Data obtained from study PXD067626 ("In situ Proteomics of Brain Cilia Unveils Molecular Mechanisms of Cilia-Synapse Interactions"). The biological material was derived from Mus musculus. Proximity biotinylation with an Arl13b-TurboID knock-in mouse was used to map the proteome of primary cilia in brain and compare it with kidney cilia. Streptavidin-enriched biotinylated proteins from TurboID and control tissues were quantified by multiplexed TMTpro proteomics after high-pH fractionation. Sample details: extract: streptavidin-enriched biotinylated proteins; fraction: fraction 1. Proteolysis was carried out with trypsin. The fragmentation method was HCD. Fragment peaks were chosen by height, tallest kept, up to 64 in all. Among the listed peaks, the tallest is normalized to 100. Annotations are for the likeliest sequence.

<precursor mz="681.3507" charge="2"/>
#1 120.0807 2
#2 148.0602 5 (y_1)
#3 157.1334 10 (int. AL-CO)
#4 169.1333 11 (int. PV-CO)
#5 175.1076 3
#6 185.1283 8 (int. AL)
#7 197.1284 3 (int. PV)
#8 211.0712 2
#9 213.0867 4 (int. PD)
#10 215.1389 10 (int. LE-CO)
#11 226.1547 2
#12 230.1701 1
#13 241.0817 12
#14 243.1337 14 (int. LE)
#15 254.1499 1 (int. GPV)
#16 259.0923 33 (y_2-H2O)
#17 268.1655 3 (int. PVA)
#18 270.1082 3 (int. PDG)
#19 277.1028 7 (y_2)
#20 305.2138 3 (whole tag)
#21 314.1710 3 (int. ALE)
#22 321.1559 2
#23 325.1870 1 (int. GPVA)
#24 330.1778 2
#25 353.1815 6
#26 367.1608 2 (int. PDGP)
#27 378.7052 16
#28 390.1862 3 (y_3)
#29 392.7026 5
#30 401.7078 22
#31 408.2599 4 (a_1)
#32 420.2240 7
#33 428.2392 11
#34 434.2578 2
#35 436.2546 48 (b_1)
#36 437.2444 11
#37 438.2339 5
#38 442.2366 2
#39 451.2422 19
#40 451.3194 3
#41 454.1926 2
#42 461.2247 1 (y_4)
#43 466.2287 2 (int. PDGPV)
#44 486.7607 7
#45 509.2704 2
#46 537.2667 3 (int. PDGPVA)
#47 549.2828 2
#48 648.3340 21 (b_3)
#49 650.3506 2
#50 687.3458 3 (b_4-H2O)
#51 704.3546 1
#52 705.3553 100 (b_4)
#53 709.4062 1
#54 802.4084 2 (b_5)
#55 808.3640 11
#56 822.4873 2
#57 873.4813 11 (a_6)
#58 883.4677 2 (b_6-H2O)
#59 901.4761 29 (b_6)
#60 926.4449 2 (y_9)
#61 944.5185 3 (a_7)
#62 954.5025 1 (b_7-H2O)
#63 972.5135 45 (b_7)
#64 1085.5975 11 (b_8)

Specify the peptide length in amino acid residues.
A total of 10 residues.

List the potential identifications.
(tmtpro)-MPDGPVALEE (prob. 0.99)